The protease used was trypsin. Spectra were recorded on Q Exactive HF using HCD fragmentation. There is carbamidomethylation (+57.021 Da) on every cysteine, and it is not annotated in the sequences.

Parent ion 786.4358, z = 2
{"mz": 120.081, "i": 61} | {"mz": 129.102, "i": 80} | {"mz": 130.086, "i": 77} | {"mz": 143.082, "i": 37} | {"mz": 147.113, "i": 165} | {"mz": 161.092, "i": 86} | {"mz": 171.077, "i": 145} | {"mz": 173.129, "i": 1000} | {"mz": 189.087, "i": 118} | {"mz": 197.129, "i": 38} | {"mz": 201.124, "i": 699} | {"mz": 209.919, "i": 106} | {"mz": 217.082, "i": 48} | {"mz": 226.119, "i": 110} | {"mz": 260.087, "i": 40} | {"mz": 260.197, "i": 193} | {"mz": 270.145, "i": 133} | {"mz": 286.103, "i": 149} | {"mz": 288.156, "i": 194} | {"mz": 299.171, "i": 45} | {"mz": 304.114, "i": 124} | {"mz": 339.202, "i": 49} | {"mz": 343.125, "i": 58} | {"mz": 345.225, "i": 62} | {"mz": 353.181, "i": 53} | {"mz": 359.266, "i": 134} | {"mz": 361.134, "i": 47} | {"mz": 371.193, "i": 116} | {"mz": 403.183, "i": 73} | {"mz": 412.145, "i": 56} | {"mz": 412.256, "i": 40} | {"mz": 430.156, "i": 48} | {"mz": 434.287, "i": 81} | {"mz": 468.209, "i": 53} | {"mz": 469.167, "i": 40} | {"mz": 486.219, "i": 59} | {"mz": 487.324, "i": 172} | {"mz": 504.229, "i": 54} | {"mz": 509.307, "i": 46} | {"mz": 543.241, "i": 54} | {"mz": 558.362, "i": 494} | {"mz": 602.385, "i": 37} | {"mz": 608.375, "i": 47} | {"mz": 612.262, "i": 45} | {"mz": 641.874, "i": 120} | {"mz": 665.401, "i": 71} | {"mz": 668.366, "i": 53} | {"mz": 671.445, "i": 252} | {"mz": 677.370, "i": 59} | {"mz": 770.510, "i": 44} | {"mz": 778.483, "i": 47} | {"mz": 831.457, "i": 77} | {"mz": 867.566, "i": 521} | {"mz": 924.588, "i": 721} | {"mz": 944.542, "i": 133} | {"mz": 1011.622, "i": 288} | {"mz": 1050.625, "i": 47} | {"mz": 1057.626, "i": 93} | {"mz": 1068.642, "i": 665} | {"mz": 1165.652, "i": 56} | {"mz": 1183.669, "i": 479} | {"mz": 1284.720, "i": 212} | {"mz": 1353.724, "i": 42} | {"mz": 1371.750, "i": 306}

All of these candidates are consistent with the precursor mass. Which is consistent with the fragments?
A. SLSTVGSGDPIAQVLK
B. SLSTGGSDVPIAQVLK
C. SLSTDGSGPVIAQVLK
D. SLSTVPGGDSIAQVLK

It is C, SLSTDGSGPVIAQVLK. b and y ion matches: 11 for A, 13 for B, 18 for C and 11 for D.

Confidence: very strong
Peak assignments:
| m/z | ion |
|---|---|
| 147.113 | y1 |
| 260.197 | y2 |
| 359.266 | y3 |
| 487.324 | y4 |
| 558.362 | y5 |
| 671.445 | y6 |
| 770.510 | y7 |
| 867.566 | y8 |
| 434.287 | y8^2 |
| 924.588 | y9 |
| 1011.622 | y10 |
| 1068.642 | y11 |
| 1183.669 | y12 |
| 1284.720 | y13 |
| 1371.750 | y14 |
| 201.124 | b2 |
| 288.156 | b3 |
| 504.229 | b5 |
| 129.102 | y1-H2O |
| 130.086 | y1-NH3 |
| 1050.625 | y11-H2O |
| 1165.652 | y12-H2O |
| 677.370 | y14-H2O^2 |
| 270.145 | b3-H2O |
| 371.193 | b4-H2O |
| 486.219 | b5-H2O |
| 543.241 | b6-H2O |
| 173.129 | a2 |
| 161.092 | internal ST-CO |
| 171.077 | internal ST-H2O |
| 189.087 | internal ST |
| 197.129 | internal PV |
| 217.082 | internal TD |
| 260.087 | internal DGS |
| 286.103 | internal STD-H2O |
| 299.171 | internal AQV |
| 304.114 | internal STD |
| 361.134 | internal STDG |
| 412.256 | internal VIAQ |
| 509.307 | internal PVIAQ |
| 608.375 | internal PVIAQV |
Apparently also in the isolation window: FGSPQIINDGITIAK (2+), giving y6 602.385, y8 831.457, y9 944.542, y10 1057.626